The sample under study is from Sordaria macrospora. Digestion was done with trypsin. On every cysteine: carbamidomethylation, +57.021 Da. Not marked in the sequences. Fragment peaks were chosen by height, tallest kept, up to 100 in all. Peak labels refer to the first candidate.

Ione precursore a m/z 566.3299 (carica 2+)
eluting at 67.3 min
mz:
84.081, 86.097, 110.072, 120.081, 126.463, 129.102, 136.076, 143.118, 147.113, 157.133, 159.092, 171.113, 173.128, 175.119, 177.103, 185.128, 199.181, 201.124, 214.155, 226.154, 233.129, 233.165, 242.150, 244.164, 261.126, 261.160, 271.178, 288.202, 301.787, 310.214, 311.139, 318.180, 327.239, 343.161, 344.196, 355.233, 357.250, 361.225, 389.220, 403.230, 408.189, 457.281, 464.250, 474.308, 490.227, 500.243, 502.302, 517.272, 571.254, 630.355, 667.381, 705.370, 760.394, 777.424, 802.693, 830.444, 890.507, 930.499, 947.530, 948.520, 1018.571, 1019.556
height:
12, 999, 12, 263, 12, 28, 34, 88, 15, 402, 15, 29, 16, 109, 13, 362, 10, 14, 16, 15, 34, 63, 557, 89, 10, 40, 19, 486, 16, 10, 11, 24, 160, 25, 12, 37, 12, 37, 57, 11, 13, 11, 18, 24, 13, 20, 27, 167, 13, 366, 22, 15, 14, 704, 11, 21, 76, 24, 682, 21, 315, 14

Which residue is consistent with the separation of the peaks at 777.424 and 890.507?
Difference 113.083, in line with leucine or isoleucine (L/I) (residue mass 113.084).

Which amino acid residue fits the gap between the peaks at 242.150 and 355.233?
That is a gap of 113.083, so it matches leucine or isoleucine (L/I) (residue mass 113.084).

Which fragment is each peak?
| m/z | ion |
|---|---|
| 175.12 | y1 |
| 777.42 | y6 |
| 389.22 | y6++ |
| 890.51 | y7 |
| 947.53 | y8 |
| 1018.57 | y9 |
| 185.13 | b2 |
| 242.15 | b3 |
| 355.23 | b4 |
| 760.39 | y6-NH3 |
| 930.50 | y8-NH3 |
| 157.13 | a2 |
| 214.16 | a3 |
| 327.24 | a4 |
| 143.12 | internal GL-CO |
| 171.11 | internal GL |
| 490.23 | internal TWTT |
| 86.10 | immonium L/I |
| 159.09 | immonium W |

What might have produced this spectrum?
LAGLITWTTR
Confidence: 99%

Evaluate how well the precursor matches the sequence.
+0.4 ppm, based on a calculated m/z of 566.3297.